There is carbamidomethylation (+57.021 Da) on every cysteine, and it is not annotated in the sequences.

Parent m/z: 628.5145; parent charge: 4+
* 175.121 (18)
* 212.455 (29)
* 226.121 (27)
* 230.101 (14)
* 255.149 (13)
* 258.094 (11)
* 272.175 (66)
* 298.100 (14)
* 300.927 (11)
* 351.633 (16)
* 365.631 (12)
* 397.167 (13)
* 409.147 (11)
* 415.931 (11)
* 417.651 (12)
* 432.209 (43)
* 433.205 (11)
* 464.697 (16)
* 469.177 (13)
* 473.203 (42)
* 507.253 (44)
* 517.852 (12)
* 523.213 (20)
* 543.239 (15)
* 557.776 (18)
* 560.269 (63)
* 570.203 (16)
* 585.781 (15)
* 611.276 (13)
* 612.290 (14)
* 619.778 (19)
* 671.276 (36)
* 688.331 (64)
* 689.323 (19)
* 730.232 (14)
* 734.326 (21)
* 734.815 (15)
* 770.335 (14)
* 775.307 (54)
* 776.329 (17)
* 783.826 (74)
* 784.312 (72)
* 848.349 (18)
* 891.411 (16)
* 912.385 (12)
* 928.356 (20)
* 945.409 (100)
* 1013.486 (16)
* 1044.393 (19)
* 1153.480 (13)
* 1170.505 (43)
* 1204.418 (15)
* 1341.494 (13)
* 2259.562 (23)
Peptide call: CGNHTCSQVCHPQPCQQCPR
Reliability: 0.99
Also possible: none found
Chemical formula: C96H151N37O33S5; Calculated monoisotopic mass: 2509.9879 Da; Error: +16.3 ppm; Organism: Homo sapiens; Stretches of unproven order: G2-T5, P12-Q13
Peak annotations: 175.121 y1, 272.175 y2, 432.209 y3, 560.269 y4, 688.331 y5, 848.349 y6, 945.409 y7, 473.203 y7(2+), 1170.505 y9, 783.826 y12(2+), 784.312 y19(3+), 570.203 b5, 730.232 b6, 409.147 b7(2+), 1044.393 b9, 1204.418 b10, 1341.494 b11, 255.149 y2-NH3, 543.239 y4-NH3, 464.697 y7-NH3(2+), 1153.480 y9-NH3, 397.167 int. VCH

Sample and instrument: The sample analysed here came from Homo sapiens. Experimental condition: strain: HK-2; material: cells. The protease here was trypsin. Instrument: Q Exactive (fragmentation by HCD).